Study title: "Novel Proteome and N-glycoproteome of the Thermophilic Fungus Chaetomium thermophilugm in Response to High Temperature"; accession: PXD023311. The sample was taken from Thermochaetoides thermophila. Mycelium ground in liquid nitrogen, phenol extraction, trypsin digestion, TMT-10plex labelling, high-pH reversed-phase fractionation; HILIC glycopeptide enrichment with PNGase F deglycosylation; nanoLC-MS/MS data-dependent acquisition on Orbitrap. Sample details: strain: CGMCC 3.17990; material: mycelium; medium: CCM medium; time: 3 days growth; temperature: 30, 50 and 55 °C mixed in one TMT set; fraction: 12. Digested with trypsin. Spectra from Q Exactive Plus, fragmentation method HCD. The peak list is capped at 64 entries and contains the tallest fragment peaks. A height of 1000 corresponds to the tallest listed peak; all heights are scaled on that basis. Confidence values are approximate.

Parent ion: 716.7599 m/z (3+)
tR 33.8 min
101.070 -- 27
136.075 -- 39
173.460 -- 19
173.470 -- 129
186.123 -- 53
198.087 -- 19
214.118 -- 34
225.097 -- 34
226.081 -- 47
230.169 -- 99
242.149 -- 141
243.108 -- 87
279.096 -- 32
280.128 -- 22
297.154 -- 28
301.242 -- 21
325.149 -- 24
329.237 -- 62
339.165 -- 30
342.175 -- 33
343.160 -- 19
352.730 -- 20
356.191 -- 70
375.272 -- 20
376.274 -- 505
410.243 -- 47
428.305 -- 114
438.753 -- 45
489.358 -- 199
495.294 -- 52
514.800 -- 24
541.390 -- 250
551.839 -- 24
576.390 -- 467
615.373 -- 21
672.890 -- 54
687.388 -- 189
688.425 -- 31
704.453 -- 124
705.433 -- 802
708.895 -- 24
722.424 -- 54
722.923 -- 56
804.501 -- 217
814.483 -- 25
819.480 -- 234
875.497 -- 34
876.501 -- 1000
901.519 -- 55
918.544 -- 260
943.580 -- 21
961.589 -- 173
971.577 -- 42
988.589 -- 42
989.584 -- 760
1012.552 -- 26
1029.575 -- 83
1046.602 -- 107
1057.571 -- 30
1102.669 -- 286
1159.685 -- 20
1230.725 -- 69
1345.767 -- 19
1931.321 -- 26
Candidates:
* (tmt)-VVLYDGILQNVESIK(tmt) (99%)
Mods: a TMT 6/10/11-plex tag on the N-terminus and a TMT 6/10/11-plex tag on K15 | Error: -1.3 ppm | Intensity explained: 85% | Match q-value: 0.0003 | Protein match: Signal recognition particle subunit SRP68 (CTHT_0033730, G0S5V2) | Protein positions: 402-416 | Species: Chaetomium thermophilum | Measured neutral mass: 2147.258 Da
Assigned peaks: [(376.27, "y1"), (489.36, "y2"), (576.39, "y3"), (705.43, "y4"), (804.50, "y5"), (918.54, "y6"), (1046.60, "y7"), (1159.69, "y8"), (329.24, "b1"), (428.31, "b2"), (541.39, "b3"), (704.45, "b4"), (819.48, "b5"), (876.50, "b6"), (989.58, "b7"), (1102.67, "b8"), (1230.73, "b9"), (901.52, "y6-NH3"), (1029.58, "y7-NH3"), (514.80, "y7-H2O(2+)"), (971.58, "b7-H2O"), (301.24, "a1"), (961.59, "a7"), (186.12, "int NV-CO"), (214.12, "int NV"), (242.15, "int LQ"), (243.11, "int QN"), (279.10, "int YD"), (325.15, "int NVE-H2O"), (342.18, "int QNV"), (343.16, "int NVE"), (356.19, "int LQN"), (101.07, "imm(Q)"), (136.08, "imm(Y)"), (230.17, "tag ion")]